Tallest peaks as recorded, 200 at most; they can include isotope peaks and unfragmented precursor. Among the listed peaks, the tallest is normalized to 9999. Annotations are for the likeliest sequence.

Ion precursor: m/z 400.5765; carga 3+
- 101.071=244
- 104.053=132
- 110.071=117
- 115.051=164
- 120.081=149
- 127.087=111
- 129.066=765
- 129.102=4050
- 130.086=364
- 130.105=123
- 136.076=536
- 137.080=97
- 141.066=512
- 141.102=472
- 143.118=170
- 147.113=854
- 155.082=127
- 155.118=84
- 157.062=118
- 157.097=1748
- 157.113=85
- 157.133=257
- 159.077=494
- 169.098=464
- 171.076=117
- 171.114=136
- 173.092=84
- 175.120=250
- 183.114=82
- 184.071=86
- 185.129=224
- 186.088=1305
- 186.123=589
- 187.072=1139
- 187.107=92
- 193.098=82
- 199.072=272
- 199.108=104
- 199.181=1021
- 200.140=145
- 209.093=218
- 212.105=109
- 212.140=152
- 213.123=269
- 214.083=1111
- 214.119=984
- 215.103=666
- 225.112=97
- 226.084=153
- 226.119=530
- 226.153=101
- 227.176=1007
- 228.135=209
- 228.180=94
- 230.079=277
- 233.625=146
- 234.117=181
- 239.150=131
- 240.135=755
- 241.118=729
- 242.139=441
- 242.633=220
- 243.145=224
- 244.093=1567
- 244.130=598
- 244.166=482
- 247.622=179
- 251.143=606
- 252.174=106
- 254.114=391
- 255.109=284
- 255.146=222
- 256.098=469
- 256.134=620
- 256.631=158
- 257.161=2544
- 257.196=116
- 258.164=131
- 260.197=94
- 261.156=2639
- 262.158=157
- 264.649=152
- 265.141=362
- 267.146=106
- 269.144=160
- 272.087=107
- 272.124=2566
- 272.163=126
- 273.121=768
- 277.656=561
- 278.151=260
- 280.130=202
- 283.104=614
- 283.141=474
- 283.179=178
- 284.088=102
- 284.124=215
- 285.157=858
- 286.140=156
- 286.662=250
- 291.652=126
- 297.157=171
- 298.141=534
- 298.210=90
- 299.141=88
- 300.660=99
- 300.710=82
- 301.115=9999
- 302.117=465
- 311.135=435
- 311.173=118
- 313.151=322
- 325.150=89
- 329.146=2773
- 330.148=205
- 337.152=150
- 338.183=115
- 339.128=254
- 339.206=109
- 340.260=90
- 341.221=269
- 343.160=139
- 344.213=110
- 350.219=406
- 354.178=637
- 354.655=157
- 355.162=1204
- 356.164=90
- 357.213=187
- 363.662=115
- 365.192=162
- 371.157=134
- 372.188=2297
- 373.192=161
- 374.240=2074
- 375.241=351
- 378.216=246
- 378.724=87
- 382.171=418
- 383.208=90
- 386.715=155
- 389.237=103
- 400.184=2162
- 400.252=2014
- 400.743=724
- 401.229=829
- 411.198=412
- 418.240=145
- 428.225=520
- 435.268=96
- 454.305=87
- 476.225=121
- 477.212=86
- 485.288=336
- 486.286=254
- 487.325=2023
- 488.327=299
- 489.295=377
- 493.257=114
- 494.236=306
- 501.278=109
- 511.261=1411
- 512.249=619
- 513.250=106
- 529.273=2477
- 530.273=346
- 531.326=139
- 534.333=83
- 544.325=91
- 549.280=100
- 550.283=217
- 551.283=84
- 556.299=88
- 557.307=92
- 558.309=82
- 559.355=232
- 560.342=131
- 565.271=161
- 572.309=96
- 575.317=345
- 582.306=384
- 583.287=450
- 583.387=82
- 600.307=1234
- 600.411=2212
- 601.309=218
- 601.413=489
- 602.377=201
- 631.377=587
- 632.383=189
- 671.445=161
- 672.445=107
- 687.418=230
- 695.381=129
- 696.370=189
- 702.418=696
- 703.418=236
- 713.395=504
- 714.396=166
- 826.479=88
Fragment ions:
| m/z | ion |
|---|---|
| 101.071 | Imm-Q |
| 120.081 | b2-H2O^2+ |
| 129.102 | y1-H2O |
| 130.086 | y1-NH3 |
| 130.105 | y1-H2O isotope |
| 147.113 | y1 |
| 239.150 | b2-H2O |
| 240.135 | b2-NH3 |
| 243.145 | y2-H2O |
| 244.130 | y2-NH3 |
| 244.166 | y4^2+ |
| 255.109 | internal GNT-H2O |
| 256.134 | b5-H2O^2+ |
| 257.161 | b2 |
| 258.164 | b2 isotope |
| 261.156 | y2 |
| 262.158 | y2 isotope |
| 265.141 | b5^2+ |
| 273.121 | internal GNT |
| 291.652 | b6-H2O^2+ |
| 297.157 | b3-NH3 |
| 298.210 | internal ALL |
| 300.660 | b6^2+ |
| 300.710 | y5^2+ |
| 340.260 | internal LLI |
| 341.221 | internal LIN |
| 357.213 | y3-NH3 |
| 374.240 | y3 |
| 375.241 | y3 isotope |
| 411.198 | b4-NH3 |
| 428.225 | b4 |
| 454.305 | internal LLIN |
| 487.325 | y4 |
| 488.327 | y4 isotope |
| 501.278 | a5 |
| 511.261 | b5-H2O |
| 512.249 | b5-NH3 |
| 513.250 | b5-NH3 isotope |
| 529.273 | b5 |
| 530.273 | b5 isotope |
| 582.306 | b6-H2O |
| 583.287 | b6-NH3 |
| 583.387 | y5-NH3 |
| 600.307 | b6 |
| 600.411 | y5 |
| 601.309 | b6 isotope |
| 601.413 | y5 isotope |
| 671.445 | y6 |
| 672.445 | y6 isotope |
| 695.381 | b7-H2O |
| 696.370 | b7-NH3 |
| 713.395 | b7 |
| 714.396 | b7 isotope |
| 826.479 | b8 |
Possible identities:
* KQGNTALLINK | 99%
PTMs: none
Formula: C52H94N16O16
Theoretical neutral mass: 1198.7034 Da
Cleavages seen: 8 of 10
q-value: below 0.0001
Observed mass: 1198.708 Da

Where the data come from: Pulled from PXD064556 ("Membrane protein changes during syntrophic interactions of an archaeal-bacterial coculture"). Organisms in this study: Nitratidesulfovibrio vulgaris str. Hildenborough and Methanococcus maripaludis S2. The sample: treatment: monoculture; material: whole cells; medium: CCMA medium, anaerobic, 37 °C; time: stationary phase. Protease for the digest: trypsin. MS instrument: Orbitrap Exploris 480 | fragmentation: HCD.